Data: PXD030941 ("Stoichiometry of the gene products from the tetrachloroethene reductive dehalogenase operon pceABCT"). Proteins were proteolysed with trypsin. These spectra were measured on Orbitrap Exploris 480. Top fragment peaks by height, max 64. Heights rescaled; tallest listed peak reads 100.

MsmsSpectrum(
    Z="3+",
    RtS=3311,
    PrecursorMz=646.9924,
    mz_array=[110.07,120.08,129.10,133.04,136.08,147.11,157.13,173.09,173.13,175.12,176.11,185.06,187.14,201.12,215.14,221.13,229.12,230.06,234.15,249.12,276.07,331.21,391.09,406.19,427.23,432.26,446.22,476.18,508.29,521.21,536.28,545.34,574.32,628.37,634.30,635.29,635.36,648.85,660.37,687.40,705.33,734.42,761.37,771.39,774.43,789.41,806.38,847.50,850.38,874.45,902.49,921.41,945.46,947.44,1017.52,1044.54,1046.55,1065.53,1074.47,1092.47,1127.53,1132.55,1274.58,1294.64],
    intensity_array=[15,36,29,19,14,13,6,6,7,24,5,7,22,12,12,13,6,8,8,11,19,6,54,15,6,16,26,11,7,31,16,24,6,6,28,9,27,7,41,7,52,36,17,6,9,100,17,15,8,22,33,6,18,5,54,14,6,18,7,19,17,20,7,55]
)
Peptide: LGEHVVVIGGGN(deam)TAIDC(cam)AR
Probability correct: 0.98
Elemental formula: C81H135N25O28S | Matched intensity: 28% | Cleavages seen: 11 of 18 | Neutral mass: 1937.955 Da | Residues the ladder does not order: L1-V5, C17-A18
Peak annotations: 110.07 = imm H; 133.04 = imm C(cam); 175.12 = y1; 406.19 = y3; 508.29 = a5; 521.21 = y4; 536.28 = b5; 634.30 = y5; 635.36 = b6; 705.33 = y6; 734.42 = b7; 806.38 = y7; 847.50 = b8; 921.41 = y8; 1074.47 = y11-H2O; 1092.47 = y11